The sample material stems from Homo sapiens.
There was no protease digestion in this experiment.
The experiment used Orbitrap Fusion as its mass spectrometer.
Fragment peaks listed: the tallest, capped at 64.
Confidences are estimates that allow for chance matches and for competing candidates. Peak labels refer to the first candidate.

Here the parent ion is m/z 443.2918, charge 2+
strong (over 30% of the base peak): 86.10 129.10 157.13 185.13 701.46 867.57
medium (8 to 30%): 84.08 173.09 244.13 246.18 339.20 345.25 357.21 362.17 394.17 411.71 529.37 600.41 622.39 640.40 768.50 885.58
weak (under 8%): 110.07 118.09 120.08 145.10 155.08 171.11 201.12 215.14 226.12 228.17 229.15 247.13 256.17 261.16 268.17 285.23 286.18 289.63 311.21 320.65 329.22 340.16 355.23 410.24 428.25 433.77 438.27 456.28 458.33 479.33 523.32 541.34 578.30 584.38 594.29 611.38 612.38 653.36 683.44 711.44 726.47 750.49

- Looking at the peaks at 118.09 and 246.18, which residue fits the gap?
  The two peaks differ by 128.09; this matches lysine (K), residue mass 128.09.

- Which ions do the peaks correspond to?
  118.09 [y1]; 246.18 [y2]; 345.25 [y3]; 458.33 [y4]; 529.37 [y5]; 600.41 [y6]; 701.46 [y7]; 185.13 [b2]; 286.18 [b3]; 357.21 [b4]; 428.25 [b5]; 541.34 [b6]; 640.40 [b7]; 768.50 [b8]; 228.17 [y2-18]; 229.15 [y2-17]; 683.44 [y7-18]; 268.17 [b3-18]; 339.20 [b4-18]; 410.24 [b5-18]; 523.32 [b6-18]; 622.39 [b7-18]; 750.49 [b8-18]; 157.13 [a2]; 329.22 [a4]; 885.58 [prec]; 145.10 [int TA-28]; 155.08 [int TA-18]; 173.09 [int TA]; 215.14 [int LT]; 226.12 [int TAA-18]; 244.13 [int TAA]; 256.17 [int AAL]; 355.23 [int AALV]; 84.08 [immonium K-17]; 86.10 [immonium L/I]

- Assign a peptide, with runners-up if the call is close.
  ALTAALVKV (almost certain, 99%)

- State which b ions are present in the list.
  b2, b3, b4, b5, b6, b7 and b8.

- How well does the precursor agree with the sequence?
  Calculated m/z 443.2920 implies an error of -0.5 ppm.